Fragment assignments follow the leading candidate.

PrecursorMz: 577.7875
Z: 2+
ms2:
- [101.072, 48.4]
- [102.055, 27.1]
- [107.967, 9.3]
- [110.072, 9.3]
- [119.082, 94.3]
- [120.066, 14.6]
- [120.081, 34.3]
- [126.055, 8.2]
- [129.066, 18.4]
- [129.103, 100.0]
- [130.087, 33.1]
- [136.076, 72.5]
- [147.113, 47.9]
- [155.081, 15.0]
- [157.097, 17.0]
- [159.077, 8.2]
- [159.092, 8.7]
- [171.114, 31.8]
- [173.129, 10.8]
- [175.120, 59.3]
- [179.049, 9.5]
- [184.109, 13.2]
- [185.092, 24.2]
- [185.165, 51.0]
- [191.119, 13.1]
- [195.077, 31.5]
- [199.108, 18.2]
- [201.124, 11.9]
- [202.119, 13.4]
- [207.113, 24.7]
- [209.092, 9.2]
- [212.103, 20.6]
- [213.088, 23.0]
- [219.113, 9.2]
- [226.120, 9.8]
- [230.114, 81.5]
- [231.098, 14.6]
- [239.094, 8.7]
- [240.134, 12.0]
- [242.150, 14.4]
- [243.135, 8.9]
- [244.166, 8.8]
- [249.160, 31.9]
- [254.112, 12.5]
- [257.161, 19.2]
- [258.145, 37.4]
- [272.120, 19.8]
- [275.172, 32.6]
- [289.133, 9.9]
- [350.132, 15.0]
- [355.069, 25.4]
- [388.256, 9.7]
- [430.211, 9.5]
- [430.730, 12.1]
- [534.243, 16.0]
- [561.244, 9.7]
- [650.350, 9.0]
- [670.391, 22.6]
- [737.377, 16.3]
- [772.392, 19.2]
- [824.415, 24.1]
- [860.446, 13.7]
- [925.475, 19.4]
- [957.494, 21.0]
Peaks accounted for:
147.113 → y1
275.172 → y2
388.256 → y3
650.350 → y5
737.377 → y6
824.415 → y7
230.114 → b2
129.103 → y1-H2O
130.087 → y1-NH3
257.161 → y2-H2O
258.145 → y2-NH3
212.103 → b2-H2O
213.088 → b2-NH3
202.119 → a2
350.132 → internal-SFD
101.072 → immonium Q
120.081 → immonium F
Suggested sequence: TQTSSFDIQK (99%)
Modified residues: none; Molecular formula: C49H79N13O19; Monoisotopic mass: 1153.5615 Da; Precursor error: -0.9 ppm; Share of listed intensity explained: 38%; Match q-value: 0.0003; Organism: Homo sapiens

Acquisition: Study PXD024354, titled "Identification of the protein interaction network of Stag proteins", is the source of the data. The biological source of the sample is Homo sapiens. The study maps chromatin-bound STAG1 (SA1) interaction partners in HCT116 cells with and without acute auxin-induced RAD21 (cohesin) degradation. SA1 immunoprecipitations from untreated, auxin-treated, control siRNA and SA1 siRNA cells, plus IgG mock pulldowns, were compared by label-free quantification in three biological replicates. Sample details: strain: HCT116 RAD21-mAID-mClover OsTIR1; material: chromatin-bound protein immunoprecipitate. Protein digestion was performed with trypsin. Source instrument: Q Exactive. These are deconvoluted peaks, so an ion of higher charge, the precursor included, can appear at its 1+ m/z.